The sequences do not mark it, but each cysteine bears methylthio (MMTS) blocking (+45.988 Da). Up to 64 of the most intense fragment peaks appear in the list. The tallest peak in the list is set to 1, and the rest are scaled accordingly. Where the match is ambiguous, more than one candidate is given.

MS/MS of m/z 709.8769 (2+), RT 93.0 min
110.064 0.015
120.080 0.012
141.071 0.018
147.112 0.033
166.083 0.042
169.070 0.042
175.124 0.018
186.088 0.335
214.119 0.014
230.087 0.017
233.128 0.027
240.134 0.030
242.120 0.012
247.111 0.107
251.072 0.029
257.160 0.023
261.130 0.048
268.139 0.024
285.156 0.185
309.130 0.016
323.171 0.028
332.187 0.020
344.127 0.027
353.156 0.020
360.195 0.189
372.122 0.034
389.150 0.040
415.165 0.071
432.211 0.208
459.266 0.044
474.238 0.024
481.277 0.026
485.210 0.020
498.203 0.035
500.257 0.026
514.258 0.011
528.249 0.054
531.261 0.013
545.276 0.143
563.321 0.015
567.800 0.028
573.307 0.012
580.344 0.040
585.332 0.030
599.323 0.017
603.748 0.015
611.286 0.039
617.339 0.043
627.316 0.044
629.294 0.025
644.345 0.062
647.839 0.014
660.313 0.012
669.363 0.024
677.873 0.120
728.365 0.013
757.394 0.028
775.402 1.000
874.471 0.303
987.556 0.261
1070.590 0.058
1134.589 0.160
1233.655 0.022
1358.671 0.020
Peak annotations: y1+ +K 147.112, y7+ 775.402, y8+ +V 874.471, y9+ +L 987.556, y10+ +M(ox) 1134.589, y10++ 567.800, y11+ +V 1233.655, y11++ 617.339, b2+ +AN 186.088, b3+ +V 285.156, b5+ +M(ox)L 545.276, b6+ +V 644.345, y7-H2O+ 757.394, y10-CH4SO+ 1070.590, y11-CH4SO++ 585.332, b4-NH3+ 415.165, b5-CH4SO+ 481.277, b5-NH3+ 528.249, b6-CH4SO+ 580.344, b6-NH3+ 627.316, a3+ 257.160, precursor-CH4SO++ 677.873, internal NV 214.119, internal VM(ox) 247.111, internal PMD 344.127, internal VM(ox)L 360.195, internal VM(ox)LV 459.266, internal NVM(ox)L 474.238, internal PMDATI 629.294
Proposed peptides:
1) ANVM(ox)LVPMDATIK (fairly confident, 90%)
Mass error: +5.9 ppm
Intensity explained: 78%
Backbone bonds with an ion: 6 of 12
Taxon: Heligmosomoides polygyrus
Residues the ladder does not order: A1-N2, P7-I12

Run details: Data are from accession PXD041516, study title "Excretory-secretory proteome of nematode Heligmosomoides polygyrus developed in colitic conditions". Material from Heligmosomoides polygyrus bakeri was analysed. The sample: material: excretory-secretory products; time: L4 stage (6 days post infection). Proteolysis was carried out with trypsin. Instrument used: LTQ Orbitrap Elite.